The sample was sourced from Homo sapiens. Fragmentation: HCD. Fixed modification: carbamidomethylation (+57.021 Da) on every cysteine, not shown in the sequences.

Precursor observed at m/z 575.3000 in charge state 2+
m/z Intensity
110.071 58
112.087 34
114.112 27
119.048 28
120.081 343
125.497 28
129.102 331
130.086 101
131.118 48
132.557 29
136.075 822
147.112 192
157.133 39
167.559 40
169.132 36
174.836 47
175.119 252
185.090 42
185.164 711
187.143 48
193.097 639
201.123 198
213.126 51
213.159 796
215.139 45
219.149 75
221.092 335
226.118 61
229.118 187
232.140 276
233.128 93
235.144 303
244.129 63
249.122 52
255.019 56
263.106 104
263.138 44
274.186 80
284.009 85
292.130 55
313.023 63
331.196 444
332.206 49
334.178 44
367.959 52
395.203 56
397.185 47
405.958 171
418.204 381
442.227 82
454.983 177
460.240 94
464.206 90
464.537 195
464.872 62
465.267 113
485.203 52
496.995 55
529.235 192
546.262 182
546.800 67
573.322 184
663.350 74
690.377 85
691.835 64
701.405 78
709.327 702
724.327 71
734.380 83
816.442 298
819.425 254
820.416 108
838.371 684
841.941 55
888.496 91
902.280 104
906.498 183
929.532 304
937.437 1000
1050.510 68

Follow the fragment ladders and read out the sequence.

Precursor m/z 575.3000, charge 2+, neutral mass 1148.585 Da.

From a start of water plus a proton (19.018), the y ions read from the C-terminal end:
y1 175.119: +156.101 = R
y2 232.140: +57.021 = G
y? 418.204: +186.064 = maybe W, or A + D, or E + G; order not shown
y? 546.262: +128.058 = Q
y? 709.327: +163.065 = Y
y? 838.371: +129.044 = E
y? 937.437: +99.066 = V
From the last y ion up to MH+: 212.16 = maybe L/I + V; order not shown

Combined: <212.16>VEYQ<186.064>GR. These steps give only the mass of each gap.

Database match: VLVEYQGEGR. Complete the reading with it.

212.16 Da is VL, whose residues add up to 212.152.
186.064 Da is GE, whose residues add up to 186.064.
The peptide's calculated mass is 1148.583 Da.

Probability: 0.99
Fragment matches: 112.087 R-NH3 immonium; 136.075 Y immonium; 175.119 y(1); 185.164 a(2); 201.123 internal VE-CO; 213.159 b(2); 229.118 internal VE; 232.140 y(2); 292.130 internal YQ; 418.204 y(4); 529.235 y(5)-NH3; 546.262 y(5); 709.327 y(6); 838.371 y(7); 937.437 y(8)